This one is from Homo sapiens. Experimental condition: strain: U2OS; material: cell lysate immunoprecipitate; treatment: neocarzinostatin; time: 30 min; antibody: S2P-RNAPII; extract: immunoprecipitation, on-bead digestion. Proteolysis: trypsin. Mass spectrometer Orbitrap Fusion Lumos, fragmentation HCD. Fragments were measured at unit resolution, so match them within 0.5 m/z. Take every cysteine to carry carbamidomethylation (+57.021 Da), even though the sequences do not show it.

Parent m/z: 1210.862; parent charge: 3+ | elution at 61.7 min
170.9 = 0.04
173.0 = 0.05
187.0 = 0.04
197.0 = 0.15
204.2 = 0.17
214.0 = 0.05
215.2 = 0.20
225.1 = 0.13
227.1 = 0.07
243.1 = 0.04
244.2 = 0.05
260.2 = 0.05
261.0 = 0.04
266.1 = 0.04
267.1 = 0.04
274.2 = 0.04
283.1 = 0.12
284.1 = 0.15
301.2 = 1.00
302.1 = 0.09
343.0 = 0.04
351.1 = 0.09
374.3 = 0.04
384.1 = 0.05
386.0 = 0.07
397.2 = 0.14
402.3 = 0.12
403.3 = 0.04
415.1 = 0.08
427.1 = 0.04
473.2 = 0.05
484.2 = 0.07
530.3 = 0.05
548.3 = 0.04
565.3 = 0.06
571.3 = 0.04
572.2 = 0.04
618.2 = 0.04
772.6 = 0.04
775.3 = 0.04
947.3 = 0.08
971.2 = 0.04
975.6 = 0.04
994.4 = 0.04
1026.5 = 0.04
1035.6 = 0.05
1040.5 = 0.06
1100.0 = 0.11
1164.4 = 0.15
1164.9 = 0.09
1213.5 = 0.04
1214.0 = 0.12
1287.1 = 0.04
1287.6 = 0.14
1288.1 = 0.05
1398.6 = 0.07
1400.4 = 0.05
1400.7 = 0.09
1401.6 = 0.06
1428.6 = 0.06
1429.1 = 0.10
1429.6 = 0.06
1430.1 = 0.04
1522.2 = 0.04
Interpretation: Q(+0.98)LGDSSGEGPEFVEEEEEVALRSDSEGSDYTPGK
How sure: 0.30
Lower-ranked matches: another sequence or form (confidence 0.70)
Fragment assignments:
170.9 = 0.04 n/a
173.0 = 0.05 n/a
187.0 = 0.04 n/a
197.0 = 0.15 n/a
204.2 = 0.17 y2
214.0 = 0.05 n/a
215.2 = 0.20 a2
225.1 = 0.13 b2-H2O
227.1 = 0.07 n/a
243.1 = 0.04 b2
244.2 = 0.05 n/a
260.2 = 0.05 n/a
261.0 = 0.04 n/a
266.1 = 0.04 n/a
267.1 = 0.04 n/a
274.2 = 0.04 n/a
283.1 = 0.12 n/a
284.1 = 0.15 y3-NH3
301.2 = 1.00 y3
302.1 = 0.09 n/a
343.0 = 0.04 n/a
351.1 = 0.09 n/a
374.3 = 0.04 n/a
384.1 = 0.05 n/a
386.0 = 0.07 n/a
397.2 = 0.14 b4-H2O
402.3 = 0.12 y4
403.3 = 0.04 y4 13C
415.1 = 0.08 b4
427.1 = 0.04 n/a
473.2 = 0.05 n/a
484.2 = 0.07 b5-H2O
530.3 = 0.05 n/a
548.3 = 0.04 y5-NH3
565.3 = 0.06 y5
571.3 = 0.04 b6-H2O
572.2 = 0.04 b6-NH3
618.2 = 0.04 n/a
772.6 = 0.04 n/a
775.3 = 0.04 b8
947.3 = 0.08 n/a
971.2 = 0.04 n/a
975.6 = 0.04 b18^2
994.4 = 0.04 n/a
1026.5 = 0.04 n/a
1035.6 = 0.05 n/a
1040.5 = 0.06 y10
1100.0 = 0.11 n/a
1164.4 = 0.15 y21^2
1164.9 = 0.09 n/a
1213.5 = 0.04 n/a
1214.0 = 0.12 y22^2
1287.1 = 0.04 n/a
1287.6 = 0.14 n/a
1288.1 = 0.05 n/a
1398.6 = 0.07 y13
1400.4 = 0.05 y25^2
1400.7 = 0.09 n/a
1401.6 = 0.06 n/a
1428.6 = 0.06 n/a
1429.1 = 0.10 y26^2
1429.6 = 0.06 n/a
1430.1 = 0.04 n/a
1522.2 = 0.04 n/a